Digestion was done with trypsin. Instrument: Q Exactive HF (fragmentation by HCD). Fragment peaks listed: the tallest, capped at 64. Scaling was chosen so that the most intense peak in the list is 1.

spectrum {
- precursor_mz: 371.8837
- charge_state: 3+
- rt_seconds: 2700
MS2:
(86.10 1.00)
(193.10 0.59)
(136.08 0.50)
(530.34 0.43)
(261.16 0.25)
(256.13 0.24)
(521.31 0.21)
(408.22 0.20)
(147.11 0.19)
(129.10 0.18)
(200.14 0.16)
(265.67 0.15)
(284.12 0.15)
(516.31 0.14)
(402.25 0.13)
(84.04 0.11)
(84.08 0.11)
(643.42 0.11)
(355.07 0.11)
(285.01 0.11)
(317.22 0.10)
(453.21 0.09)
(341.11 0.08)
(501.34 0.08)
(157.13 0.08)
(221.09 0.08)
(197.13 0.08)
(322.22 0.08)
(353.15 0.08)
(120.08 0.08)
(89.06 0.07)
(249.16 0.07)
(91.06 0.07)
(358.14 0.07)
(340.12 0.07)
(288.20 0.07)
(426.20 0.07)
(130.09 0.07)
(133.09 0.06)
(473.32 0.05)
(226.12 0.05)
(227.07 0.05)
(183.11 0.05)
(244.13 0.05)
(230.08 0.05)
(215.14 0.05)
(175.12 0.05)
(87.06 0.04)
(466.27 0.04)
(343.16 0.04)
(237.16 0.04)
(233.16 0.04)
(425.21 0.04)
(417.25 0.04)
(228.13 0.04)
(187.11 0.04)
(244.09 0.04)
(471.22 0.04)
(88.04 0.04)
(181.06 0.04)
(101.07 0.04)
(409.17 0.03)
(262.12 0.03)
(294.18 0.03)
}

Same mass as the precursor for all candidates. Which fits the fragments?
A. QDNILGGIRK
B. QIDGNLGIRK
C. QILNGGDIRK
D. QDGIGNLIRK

QDNILGGIRK, listed as A. Count the b and y ions that match: 10 for A, 3 for B, 1 for C and 5 for D.

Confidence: 0.99
Labelled peaks: 84.04: imm(Q-NH3), 84.08: imm(K-NH3), 86.10: imm(L/I), 87.06: imm(N), 88.04: imm(D), 101.07: a1, 129.10: y1-H2O, 130.09: y1-NH3, 147.11: y1, 200.14: y3-NH3 2+, 227.07: b2-NH3, 228.13: LGG internal, 237.16: y4 2+, 244.09: b2, 265.67: y5 2+, 322.22: y6 2+, 340.12: b3-H2O, 341.11: b3-NH3, 343.16: DNI internal, 358.14: b3, 453.21: b4-H2O, 471.22: b4, 473.32: y4, 530.34: y5, 643.42: y6